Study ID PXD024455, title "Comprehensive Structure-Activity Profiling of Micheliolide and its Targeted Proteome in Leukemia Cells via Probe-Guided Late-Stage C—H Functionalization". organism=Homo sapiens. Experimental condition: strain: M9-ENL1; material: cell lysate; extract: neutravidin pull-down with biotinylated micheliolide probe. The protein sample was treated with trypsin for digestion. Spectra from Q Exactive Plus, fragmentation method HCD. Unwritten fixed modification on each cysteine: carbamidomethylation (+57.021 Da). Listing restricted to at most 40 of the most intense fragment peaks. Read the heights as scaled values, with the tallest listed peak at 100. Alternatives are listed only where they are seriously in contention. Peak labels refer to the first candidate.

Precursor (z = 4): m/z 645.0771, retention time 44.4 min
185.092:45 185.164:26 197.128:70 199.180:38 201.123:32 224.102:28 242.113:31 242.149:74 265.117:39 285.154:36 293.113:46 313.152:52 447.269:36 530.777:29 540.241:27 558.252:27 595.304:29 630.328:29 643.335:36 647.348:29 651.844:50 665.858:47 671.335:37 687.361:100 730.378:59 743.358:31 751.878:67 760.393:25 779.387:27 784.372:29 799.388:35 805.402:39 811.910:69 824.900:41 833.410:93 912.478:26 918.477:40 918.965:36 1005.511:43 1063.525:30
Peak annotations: 447.269 y3 +K(+43.01)TR, 530.777 y8++, 595.304 y9++ +E, 651.844 y10++ +L, 687.361 y11++ +A, 751.878 y12++ +E, 833.410 y13++ +Y, 918.477 y15++ +GI, 779.387 y21+++, 242.149 b3 +AAV, 799.388 b10, 912.478 b11 +I, 643.335 y10-NH3++, 743.358 y12-NH3++, 824.900 y13-NH3++, 185.092 PS internal, 197.128 VP internal, 224.102 PSG-H2O internal, 242.113 PSG internal, 265.117 YE-CO internal, 293.113 YE internal, 313.152 PSGA internal
Peptide matches:
  AAVPSGASTGIYEALELRDNDK(+43.01)TR: 0.40